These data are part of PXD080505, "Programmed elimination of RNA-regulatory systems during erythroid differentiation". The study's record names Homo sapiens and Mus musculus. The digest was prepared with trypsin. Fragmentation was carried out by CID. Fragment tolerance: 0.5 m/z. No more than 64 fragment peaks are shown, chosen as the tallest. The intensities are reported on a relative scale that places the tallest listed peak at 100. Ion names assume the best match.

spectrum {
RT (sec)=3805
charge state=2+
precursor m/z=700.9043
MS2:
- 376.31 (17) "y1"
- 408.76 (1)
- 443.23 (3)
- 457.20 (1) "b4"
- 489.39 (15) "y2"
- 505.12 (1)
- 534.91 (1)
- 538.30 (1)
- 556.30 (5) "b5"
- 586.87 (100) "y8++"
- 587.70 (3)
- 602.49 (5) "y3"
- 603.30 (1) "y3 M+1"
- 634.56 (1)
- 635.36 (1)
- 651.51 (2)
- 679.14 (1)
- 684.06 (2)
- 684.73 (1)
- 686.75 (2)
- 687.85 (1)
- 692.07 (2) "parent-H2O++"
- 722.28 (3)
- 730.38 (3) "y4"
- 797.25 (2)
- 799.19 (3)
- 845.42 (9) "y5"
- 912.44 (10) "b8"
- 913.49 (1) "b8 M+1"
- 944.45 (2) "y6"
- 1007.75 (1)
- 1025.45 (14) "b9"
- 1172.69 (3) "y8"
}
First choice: VEPMVDQLLK[+229.1629]
ID confidence: 99%
Monoisotopic mass: 1399.7948 Da | Error: -0.5 ppm | Share of listed intensity explained: 86% | Backbone bonds with an ion: 7 of 9 | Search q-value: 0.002 | From protein: Isoleucine--tRNA ligase, cytoplasmic (Iars1, Q8BU30) | Location: 419-428 | Species: Mus musculus | Order not fixed by the main ion series: V1-E2, P3-M4